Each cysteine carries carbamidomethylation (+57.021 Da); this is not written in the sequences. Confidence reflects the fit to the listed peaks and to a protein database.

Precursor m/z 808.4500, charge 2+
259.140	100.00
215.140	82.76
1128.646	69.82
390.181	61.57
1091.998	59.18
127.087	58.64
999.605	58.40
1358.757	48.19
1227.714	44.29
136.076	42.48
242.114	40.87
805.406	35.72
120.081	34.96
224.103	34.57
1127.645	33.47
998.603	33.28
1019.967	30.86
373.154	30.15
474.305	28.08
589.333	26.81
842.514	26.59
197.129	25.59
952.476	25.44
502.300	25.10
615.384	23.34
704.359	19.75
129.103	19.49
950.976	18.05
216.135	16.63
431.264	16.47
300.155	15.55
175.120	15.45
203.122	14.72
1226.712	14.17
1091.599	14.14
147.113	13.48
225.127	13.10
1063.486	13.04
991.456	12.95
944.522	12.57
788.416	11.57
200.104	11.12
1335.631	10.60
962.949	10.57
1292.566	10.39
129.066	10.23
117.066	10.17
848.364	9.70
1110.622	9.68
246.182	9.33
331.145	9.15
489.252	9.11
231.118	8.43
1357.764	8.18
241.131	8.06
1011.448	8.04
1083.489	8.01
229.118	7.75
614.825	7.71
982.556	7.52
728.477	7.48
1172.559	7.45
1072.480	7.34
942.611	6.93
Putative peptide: SK[Carbamyl]MVEGVNILANAVK (strong, 85%) or something else (very weak, 15%)
Elemental formula: C69H122N20O22S | Mass error: +5.6 ppm | Intensity explained: 32% | Cleavages seen: 11 of 14 | Observed mass: 1614.885 Da | Order not fixed by the main ion series: S1-K2, G6-V7, N12-A13
Labelled peaks: b2 at 259.14; b3 at 390.18; b2-NH3 at 242.11; y11 at 1127.65; y10 at 998.60; b3-NH3 at 373.15; y8 at 842.51; y5 at 502.30; y6 at 615.38; y1-H2O at 129.10; y4 at 431.26; y12 at 1226.71; y1 at 147.11; y11-NH3 at 1110.62; y2 at 246.18; b4 at 489.25; y13 at 1357.76; b2-H2O at 241.13; y7 at 728.48

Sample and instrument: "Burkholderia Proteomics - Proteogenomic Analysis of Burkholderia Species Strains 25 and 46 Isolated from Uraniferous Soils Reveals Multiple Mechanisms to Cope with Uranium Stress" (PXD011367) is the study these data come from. Sampled organism(s): Burkholderia sp. H5.7(2011). Sample details: strain: SRS-46; genome: SAMN08567954; material: cells; treatment: untreated (no uranium); dose: 0 µM uranium; time: 1 day; medium: 4 M medium with 0.04% yeast extract. Proteins were digested with trypsin. Which instrument? Q Exactive.